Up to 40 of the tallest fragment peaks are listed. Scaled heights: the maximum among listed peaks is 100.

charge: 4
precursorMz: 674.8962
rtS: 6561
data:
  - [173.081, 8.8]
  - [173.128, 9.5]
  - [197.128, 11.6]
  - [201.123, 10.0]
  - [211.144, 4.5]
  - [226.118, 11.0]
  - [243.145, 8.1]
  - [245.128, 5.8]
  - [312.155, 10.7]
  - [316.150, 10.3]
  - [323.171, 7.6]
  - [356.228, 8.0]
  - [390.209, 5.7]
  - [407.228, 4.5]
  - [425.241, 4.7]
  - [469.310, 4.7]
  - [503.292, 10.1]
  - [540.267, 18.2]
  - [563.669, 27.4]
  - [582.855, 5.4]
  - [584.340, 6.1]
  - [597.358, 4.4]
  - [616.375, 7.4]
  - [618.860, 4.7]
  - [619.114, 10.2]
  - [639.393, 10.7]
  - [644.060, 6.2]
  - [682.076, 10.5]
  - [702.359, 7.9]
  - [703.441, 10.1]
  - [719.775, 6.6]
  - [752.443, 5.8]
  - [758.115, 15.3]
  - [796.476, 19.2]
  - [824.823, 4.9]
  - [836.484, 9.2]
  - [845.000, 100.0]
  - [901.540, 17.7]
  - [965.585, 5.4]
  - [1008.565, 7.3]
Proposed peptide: (-17.03)-QLSLDINKLPGEKLGRVVHIIQSR (99%)
Mods: cyclisation to pyroglutamate on the N-terminus
Elemental formula: C120H206N36O34
Monoisotopic mass: 2695.5497 Da
Precursor mass error: +2.2 ppm
Explained intensity: 85%
Bonds covered: 15 of 23
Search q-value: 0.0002
Source protein: Bromodomain-containing protein 4 (BRD4, O60885)
Protein positions: 617-640
Organism: Homo sapiens
Observed mass: 2695.556 Da
Order not fixed by the main ion series: Q1-L2, G11-E12, G15-H19, Q22-R24
Peak identities: 845.000 is y15(2+), 563.669 is y15(3+), 796.476 is y14(2+), 540.267 is b5, 901.540 is y16(2+), 758.115 is y20(3+), 197.128 is a2, 312.155 is b3, 639.393 is y11(2+), 682.076 is y18(3+), 316.150 is internal SLD, 503.292 is y4, 703.441 is y12(2+), 201.123 is internal LS, 173.128 is internal LS-CO, 836.484 is y15-NH3(2+), 243.145 is y4-H2O(2+), 356.228 is internal INK, 616.375 is y5, 1008.565 is b9, 719.775 is y19(3+), 644.060 is y17(3+), 245.128 is y2-NH3, 390.209 is y3, 965.585 is y17(2+), 582.855 is y10(2+), 824.823 is y22(3+), 469.310 is internal INKL, 425.241 is b4, 407.228 is b4-H2O, 211.144 is internal LP

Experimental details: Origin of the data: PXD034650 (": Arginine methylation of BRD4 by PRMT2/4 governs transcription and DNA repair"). Taxonomy: Homo sapiens. Experimental condition: strain: HEK293T; material: Myc-BRD4 immunoprecipitate gel band; genotype: overexpression of Myc-BRD4. The protease used was trypsin. The instrument was Orbitrap Fusion Lumos, and the fragmentation method was HCD.